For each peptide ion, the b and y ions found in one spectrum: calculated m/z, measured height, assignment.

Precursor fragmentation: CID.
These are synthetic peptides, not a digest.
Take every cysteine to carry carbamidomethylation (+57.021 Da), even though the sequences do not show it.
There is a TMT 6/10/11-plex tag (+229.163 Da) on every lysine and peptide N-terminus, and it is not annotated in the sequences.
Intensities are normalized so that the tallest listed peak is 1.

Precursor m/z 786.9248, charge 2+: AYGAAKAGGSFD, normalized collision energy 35
301.207=0.120 "b1"
464.271=0.080 "b2"
491.264=0.030 "y8^2+"
510.816=0.190 "b6^2+"
521.292=0.080 "b3"
526.782=0.020 "y9^2+"
546.334=0.130 "b7^2+"
553.225=0.030 "y6"
555.293=0.060 "y10^2+"
574.845=0.130 "b8^2+"
592.329=0.100 "b4"
603.356=0.130 "b9^2+"
636.825=0.050 "y11^2+"
646.872=0.360 "b10^2+"
663.366=0.200 "b5"
720.406=1.000 "b11^2+"
910.483=0.100 "y7"
981.520=0.100 "y8"
1020.624=0.040 "b6"
1052.557=0.050 "y9"
1091.661=0.020 "b7"
1109.579=0.160 "y10"
1272.642=0.130 "y11"

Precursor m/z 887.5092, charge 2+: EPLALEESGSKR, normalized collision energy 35
359.213=0.650 "b1"
456.266=0.060 "b2"
532.377=0.010 "y2"
567.819=0.010 "y8^2+"
569.350=0.180 "b3"
603.338=0.040 "y9^2+"
619.409=0.020 "y3"
640.387=0.280 "b4"
659.880=0.020 "y10^2+"
676.430=0.090 "y4"
708.406=0.810 "y11^2+"
753.471=0.230 "b5"
763.462=0.380 "y5"
800.453=0.170 "b11^2+"
882.513=0.020 "b6"
892.505=0.110 "y6"
1011.556=0.250 "b7"
1021.548=0.170 "y7"
1098.588=0.020 "b8"
1134.632=0.210 "y8"
1155.609=0.020 "b9"
1205.669=0.170 "y9"
1242.641=0.030 "b10"
1318.753=0.020 "y10"
1415.806=1.000 "y11"
1599.899=0.100 "b11"

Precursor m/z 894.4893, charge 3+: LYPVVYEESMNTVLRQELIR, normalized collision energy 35
288.203=0.010 "y2"
343.254=0.160 "b1"
401.287=0.090 "y3"
506.318=0.210 "b2"
513.825=0.020 "y8^2+"
530.330=0.020 "y4"
564.348=0.020 "y9^2+"
603.370=0.020 "b3"
621.370=0.010 "y10^2+"
658.388=0.150 "y5"
686.890=0.020 "y11^2+"
702.439=0.150 "b4"
730.406=0.260 "y12^2+"
794.927=0.220 "y13^2+"
801.507=0.250 "b5"
814.489=0.010 "y6"
859.449=0.060 "y14^2+"
940.980=0.090 "y15^2+"
964.570=0.080 "b6"
990.515=0.090 "y16^2+"
1012.540=0.060 "b15^2+"
1026.642=0.010 "y8"
1040.049=0.070 "y17^2+"
1076.569=0.050 "b16^2+"
1088.575=1.000 "y18^2+"
1093.613=0.100 "b7"
1127.690=0.040 "y9"
1141.090=0.350 "b17^2+"
1170.107=0.630 "y19^2+"
1197.632=0.220 "b18^2+"
1222.656=0.070 "b8"
1241.732=0.020 "y10"
1254.174=0.260 "b19^2+"
1309.688=0.030 "b9"
1459.805=0.010 "y12"
1554.771=0.010 "b11"

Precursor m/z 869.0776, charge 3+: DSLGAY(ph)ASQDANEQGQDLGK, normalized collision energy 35
331.208=0.030 "y4^2+"
345.197=0.080 "b1"
376.276=0.420 "y1"
395.237=0.020 "y5^2+"
423.748=0.020 "y6^2+"
432.229=0.070 "b2"
433.297=0.800 "y2"
487.777=0.070 "y7^2+"
545.313=0.150 "b3"
546.381=0.310 "y3"
552.298=0.080 "y8^2+"
602.335=0.120 "b4"
609.320=0.170 "y9^2+"
644.838=0.130 "y10^2+"
661.408=0.320 "y4"
673.372=0.190 "b5"
702.352=0.170 "y11^2+"
766.381=0.120 "y12^2+"
789.467=0.310 "y5"
809.897=0.180 "y13^2+"
845.416=0.360 "y14^2+"
846.488=1.000 "y6"
916.401=0.320 "b6"
966.931=0.060 "y15^2+"
974.547=0.150 "y7"
987.439=0.390 "b7"
1002.449=0.070 "y16^2+"
1030.960=0.300 "y17^2+"
1074.471=0.130 "b8"
1103.589=0.090 "y8"
1131.018=0.090 "y19^2+"
1202.529=0.230 "b9"
1217.632=0.110 "y9"
1288.669=0.080 "y10"
1317.556=0.150 "b10"
1388.593=0.190 "b11"
1403.696=0.040 "y11"
1502.636=0.110 "b12"
1631.679=0.050 "b13"
1759.737=0.010 "b14"

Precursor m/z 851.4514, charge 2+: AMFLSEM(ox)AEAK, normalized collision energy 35
301.207=0.293 "b1"
376.276=0.732 "y1"
432.248=0.634 "b2"
447.313=0.976 "y2"
505.755=0.098 "y7^2+"
576.355=0.366 "y3"
579.316=0.902 "b3"
647.393=0.634 "y4"
692.400=1.000 "b4"
701.351=0.024 "y10^2+"
779.432=0.463 "b5"
794.428=0.390 "y5"
908.475=0.659 "b6"
923.471=0.146 "y6"
1010.503=0.780 "y7"
1055.510=0.244 "b7"
1123.587=0.342 "y8"
1126.547=0.244 "b8"
1255.590=0.512 "b9"
1270.655=0.342 "y9"
1326.627=0.366 "b10"
1401.696=0.219 "y10"

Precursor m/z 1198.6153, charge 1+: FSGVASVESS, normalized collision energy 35
377.239=0.110 "b1"
464.271=0.260 "b2"
521.292=0.520 "b3"
620.361=0.790 "b4"
678.330=0.010 "y7"
691.398=0.890 "b5"
735.352=0.020 "y8"
778.430=1.000 "b6"
877.498=0.550 "b7"
1006.541=0.460 "b8"
1093.573=0.360 "b9"

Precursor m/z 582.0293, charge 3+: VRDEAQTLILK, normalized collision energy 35
243.174=0.020 "b2^2+"
300.687=0.170 "b3^2+"
301.726=0.050 "y3^2+"
329.239=0.010 "b1"
365.208=0.090 "b4^2+"
376.276=0.440 "y1"
400.727=0.040 "b5^2+"
464.756=0.210 "b6^2+"
485.340=0.020 "b2"
489.360=1.000 "y2"
515.280=0.370 "b7^2+"
571.822=0.370 "b8^2+"
600.367=0.040 "b3"
602.444=0.600 "y3"
628.364=0.790 "b9^2+"
684.906=0.240 "b10^2+"
708.425=0.020 "y10^2+"
715.528=0.180 "y4"
729.409=0.020 "b4"
800.446=0.030 "b5"
816.576=0.100 "y5"
928.505=0.060 "b6"
1015.671=0.030 "y7"
1029.553=0.060 "b7"
1142.637=0.060 "b8"
1144.714=0.050 "y8"
1255.721=0.020 "b9"
1368.805=0.010 "b10"

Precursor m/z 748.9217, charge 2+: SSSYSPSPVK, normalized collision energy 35
317.202=0.120 "b1"
376.276=0.800 "y1"
378.744=0.010 "y5^2+"
404.234=0.150 "b2"
422.260=0.010 "y6^2+"
475.344=0.060 "y2"
491.266=0.310 "b3"
572.397=1.000 "y3"
590.824=0.010 "y9^2+"
654.330=0.610 "b4"
659.429=0.210 "y4"
741.362=0.720 "b5"
756.482=0.680 "y5"
838.414=0.020 "b6"
843.514=0.650 "y6"
925.446=0.460 "b7"
1006.577=0.250 "y7"
1022.499=0.010 "b8"
1093.609=0.300 "y8"
1121.568=0.420 "b9"
1180.641=0.170 "y9"

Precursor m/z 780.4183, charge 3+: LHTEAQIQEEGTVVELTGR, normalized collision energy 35
232.140=0.059 "y2"
333.188=0.177 "y3"
343.254=0.118 "b1"
355.705=0.059 "b4^2+"
387.229=0.029 "y7^2+"
391.224=0.118 "b5^2+"
437.753=0.029 "y8^2+"
446.272=0.235 "y4"
455.253=0.824 "b6^2+"
480.313=0.088 "b2"
511.795=0.676 "b7^2+"
530.785=0.118 "y10^2+"
575.315=0.941 "y5"
581.361=0.059 "b3"
595.307=0.323 "y11^2+"
640.346=0.912 "b9^2+"
659.336=0.118 "y12^2+"
674.383=0.971 "y6"
704.867=1.000 "b10^2+"
710.403=0.177 "b4"
715.878=0.323 "y13^2+"
733.378=0.441 "b11^2+"
773.452=0.323 "y7"
815.426=0.088 "y15^2+"
833.436=0.412 "b13^2+"
874.499=0.323 "y8"
882.970=0.794 "b14^2+"
909.499=0.265 "b6"
930.471=0.088 "y17^2+"
931.521=0.647 "y9"
947.491=0.382 "b15^2+"
999.000=0.029 "y18^2+"
1004.033=0.588 "b16^2+"
1022.583=0.412 "b7"
1054.557=0.588 "b17^2+"
1060.563=0.382 "y10"
1083.068=0.088 "b18^2+"
1150.642=0.118 "b8"
1189.606=0.412 "y11"
1279.684=0.059 "b9"
1317.664=0.206 "y12"
1430.749=0.029 "y13"

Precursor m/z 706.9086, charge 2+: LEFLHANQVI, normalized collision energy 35
341.188=0.020 "y6^2+"
343.254=0.060 "b1"
359.229=0.010 "y3"
435.258=0.080 "b5^2+"
470.776=0.050 "b6^2+"
471.264=0.040 "y8^2+"
472.297=0.040 "b2"
473.272=0.030 "y4"
527.798=0.230 "b7^2+"
535.785=0.160 "y9^2+"
544.309=0.020 "y5"
591.827=1.000 "b8^2+"
619.365=0.150 "b3"
641.361=0.940 "b9^2+"
681.368=0.050 "y6"
732.449=0.160 "b4"
794.452=0.120 "y7"
869.508=0.190 "b5"
940.545=0.160 "b6"
941.520=0.070 "y8"
1054.588=0.070 "b7"
1070.563=0.080 "y9"
1182.647=0.010 "b8"

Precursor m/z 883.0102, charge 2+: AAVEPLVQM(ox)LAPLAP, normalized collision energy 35
397.245=0.167 "y4"
600.355=0.111 "b4"
697.408=0.194 "b5"
810.492=0.056 "b6"
856.460=0.056 "y8"
909.561=0.083 "b7"
1037.619=0.028 "b8"
1297.739=0.056 "b10"
1368.776=1.000 "b11"

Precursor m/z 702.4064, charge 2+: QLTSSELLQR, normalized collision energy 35
303.178=0.030 "y2"
329.698=0.040 "y5^2+"
358.229=0.640 "b1"
373.214=0.010 "y6^2+"
416.262=0.050 "y3"
416.730=0.020 "y7^2+"
471.313=0.300 "b2"
523.796=0.010 "y9^2+"
529.346=0.750 "y4"
572.361=0.250 "b3"
658.388=0.170 "y5"
659.393=0.250 "b4"
745.420=0.190 "y6"
746.425=0.130 "b5"
832.452=0.360 "y7"
875.467=0.960 "b6"
933.500=0.770 "y8"
988.551=0.750 "b7"
1046.584=1.000 "y9"
1101.635=0.580 "b8"
1229.694=0.350 "b9"

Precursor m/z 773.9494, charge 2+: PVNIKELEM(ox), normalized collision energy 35
426.291=0.048 "b2"
505.842=0.095 "b5^2+"
540.334=0.048 "b3"
570.363=0.286 "b6^2+"
626.905=0.333 "b7^2+"
653.418=0.048 "b4"
691.426=1.000 "b8^2+"

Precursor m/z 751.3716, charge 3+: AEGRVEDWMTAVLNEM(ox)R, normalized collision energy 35
322.154=0.053 "y2"
436.245=0.053 "b6^2+"
493.759=1.000 "b7^2+"
652.319=0.053 "b9^2+"
738.361=0.105 "b11^2+"
787.895=0.158 "b12^2+"
844.437=0.105 "b13^2+"
901.459=0.105 "b14^2+"
911.932=0.053 "y15^2+"
965.980=0.316 "b15^2+"
1266.597=0.105 "y10"